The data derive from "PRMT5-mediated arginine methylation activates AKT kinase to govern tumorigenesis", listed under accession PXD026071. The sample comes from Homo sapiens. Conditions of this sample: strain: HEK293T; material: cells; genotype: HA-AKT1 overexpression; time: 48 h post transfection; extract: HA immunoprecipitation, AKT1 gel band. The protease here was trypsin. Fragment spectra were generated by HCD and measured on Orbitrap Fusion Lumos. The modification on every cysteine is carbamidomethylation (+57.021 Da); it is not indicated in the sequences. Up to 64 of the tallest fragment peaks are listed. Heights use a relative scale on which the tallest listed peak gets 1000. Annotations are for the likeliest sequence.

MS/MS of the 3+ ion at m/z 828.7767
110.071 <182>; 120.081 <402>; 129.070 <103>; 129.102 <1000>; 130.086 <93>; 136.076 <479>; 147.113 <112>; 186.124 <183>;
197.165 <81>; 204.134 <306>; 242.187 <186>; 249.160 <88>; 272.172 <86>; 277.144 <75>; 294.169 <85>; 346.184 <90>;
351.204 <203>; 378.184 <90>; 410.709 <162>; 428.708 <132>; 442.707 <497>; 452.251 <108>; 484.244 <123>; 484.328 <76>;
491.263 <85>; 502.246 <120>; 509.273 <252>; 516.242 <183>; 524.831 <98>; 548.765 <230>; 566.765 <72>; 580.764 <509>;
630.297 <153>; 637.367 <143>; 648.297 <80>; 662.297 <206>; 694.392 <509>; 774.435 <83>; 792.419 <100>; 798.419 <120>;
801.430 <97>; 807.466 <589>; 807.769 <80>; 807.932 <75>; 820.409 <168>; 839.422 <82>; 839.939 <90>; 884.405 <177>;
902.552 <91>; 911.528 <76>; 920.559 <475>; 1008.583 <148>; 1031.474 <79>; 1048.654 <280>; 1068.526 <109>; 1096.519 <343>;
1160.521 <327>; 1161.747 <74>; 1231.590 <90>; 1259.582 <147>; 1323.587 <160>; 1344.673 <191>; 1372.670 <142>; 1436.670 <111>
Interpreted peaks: {"110.071": "immonium H", "120.081": "immonium F", "129.102": "y1-18", "130.086": "y1-17", "136.076": "immonium Y", "147.113": "y1", "186.124": "y2-18", "204.134": "y2", "242.187": "internal LK", "277.144": "b2-17", "294.169": "b2", "351.204": "y3", "378.184": "b6^2+", "442.707": "b7^2+", "452.251": "y4", "491.263": "y5-18", "509.273": "y5", "516.242": "b8^2+", "524.831": "y10^2+", "580.764": "b9^2+", "637.367": "y6", "662.297": "b10^2+", "694.392": "y7", "807.466": "y8", "820.409": "b7-64", "839.422": "b13^2+", "884.405": "b7", "902.552": "y9-18", "920.559": "y9", "1031.474": "b8", "1048.654": "y10", "1096.519": "b9-64", "1160.521": "b9", "1161.747": "y11", "1259.582": "b10-64", "1323.587": "b10", "1372.670": "b11-64", "1436.670": "b11"}
Candidate: HRVTM(ox)NEFEYLKLLGKGTFGK
Estimated probability: 99%
Elemental formula: C113H178N30O31S | Monoisotopic mass: 2483.2995 Da | Explained intensity: 76% | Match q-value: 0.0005 | Organism: Homo sapiens